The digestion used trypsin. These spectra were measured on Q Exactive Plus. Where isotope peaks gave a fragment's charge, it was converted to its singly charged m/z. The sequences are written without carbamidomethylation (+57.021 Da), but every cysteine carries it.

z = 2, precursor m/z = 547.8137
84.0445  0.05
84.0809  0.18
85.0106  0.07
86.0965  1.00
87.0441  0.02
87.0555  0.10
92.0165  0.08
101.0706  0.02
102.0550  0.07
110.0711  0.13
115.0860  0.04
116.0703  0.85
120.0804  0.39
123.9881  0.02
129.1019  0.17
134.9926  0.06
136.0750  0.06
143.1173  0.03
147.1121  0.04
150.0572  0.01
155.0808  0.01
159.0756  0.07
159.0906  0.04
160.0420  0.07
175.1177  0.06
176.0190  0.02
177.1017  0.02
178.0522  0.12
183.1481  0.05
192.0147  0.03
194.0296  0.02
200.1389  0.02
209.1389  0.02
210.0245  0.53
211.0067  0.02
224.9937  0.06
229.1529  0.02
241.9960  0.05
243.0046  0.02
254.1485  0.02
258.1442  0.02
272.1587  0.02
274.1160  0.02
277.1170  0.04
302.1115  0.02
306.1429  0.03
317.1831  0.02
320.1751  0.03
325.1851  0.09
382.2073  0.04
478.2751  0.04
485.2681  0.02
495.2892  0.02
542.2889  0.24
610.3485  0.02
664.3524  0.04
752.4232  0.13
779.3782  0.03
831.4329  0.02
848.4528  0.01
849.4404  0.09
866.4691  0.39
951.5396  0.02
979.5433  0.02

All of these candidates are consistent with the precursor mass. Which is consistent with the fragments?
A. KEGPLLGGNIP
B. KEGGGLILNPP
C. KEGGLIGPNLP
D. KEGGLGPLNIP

D, sequence KEGGLGPLNIP.

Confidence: firm
Ion assignments: imm(E-H2O) at 84.0445; imm(K-NH3) at 84.0809; imm(L/I) at 86.0965; imm(N) at 87.0555; imm(E) at 102.0550; y1 at 116.0703; internal GP at 155.0808; y2 at 229.1529; b2 at 258.1442; b7++ at 320.1751; y3-H2O at 325.1851; internal GPLN at 382.2073; b5 at 485.2681; b6 at 542.2889; y6 at 610.3485; b8 at 752.4232; b9-H2O at 848.4528; b9-NH3 at 849.4404; b9 at 866.4691; b10 at 979.5433